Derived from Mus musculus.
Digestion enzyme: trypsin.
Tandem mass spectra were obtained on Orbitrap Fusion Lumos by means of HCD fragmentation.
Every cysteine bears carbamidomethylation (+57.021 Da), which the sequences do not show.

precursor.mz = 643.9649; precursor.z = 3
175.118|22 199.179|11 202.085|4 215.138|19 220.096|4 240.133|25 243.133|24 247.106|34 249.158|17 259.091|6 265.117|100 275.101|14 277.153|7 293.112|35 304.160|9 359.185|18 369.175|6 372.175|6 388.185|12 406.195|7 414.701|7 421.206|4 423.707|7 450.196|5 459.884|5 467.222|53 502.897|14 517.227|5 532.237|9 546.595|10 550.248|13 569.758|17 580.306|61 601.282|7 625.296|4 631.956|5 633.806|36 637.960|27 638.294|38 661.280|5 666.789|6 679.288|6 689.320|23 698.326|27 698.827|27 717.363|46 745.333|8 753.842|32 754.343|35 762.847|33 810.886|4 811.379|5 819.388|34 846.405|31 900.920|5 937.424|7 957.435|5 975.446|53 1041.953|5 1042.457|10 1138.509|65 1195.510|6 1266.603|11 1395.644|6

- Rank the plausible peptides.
  EYLEEKYEEHLYER (confidence 99%)

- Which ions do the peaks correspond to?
  y1 (175.118); y2 (304.160); y3 (467.222); y4 (580.306); y5 (717.363); y5++ (359.185); y6 (846.405); y6++ (423.707); y7 (975.446); y8 (1138.509); y8++ (569.758); y9 (1266.603); y9++ (633.806); y10 (1395.644); y10++ (698.326); y11++ (762.847); y12++ (819.388); y12+++ (546.595); y13++ (900.920); b2 (293.112); b3 (406.195); y3-NH3 (450.196); y6-H2O++ (414.701); y7-H2O (957.435); y9-NH3++ (625.296); y10-H2O++ (689.320); y11-H2O++ (753.842); b2-H2O (275.101); b3-H2O (388.185); b4-H2O (517.227); b7-H2O (937.424); b9-H2O (1195.510); b10-H2O++ (666.789); a2 (265.117); precursor-H2O+++ (637.960); precursor-NH3+++ (638.294); LE-CO internal (215.138); LE internal (243.133); YL-CO internal (249.158); EE internal (259.091); YL internal (277.153); LEE internal (372.175); EKY internal (421.206); EEKY internal (550.248); y10++ iso1 (698.827); y11-H2O++ iso1 (754.343)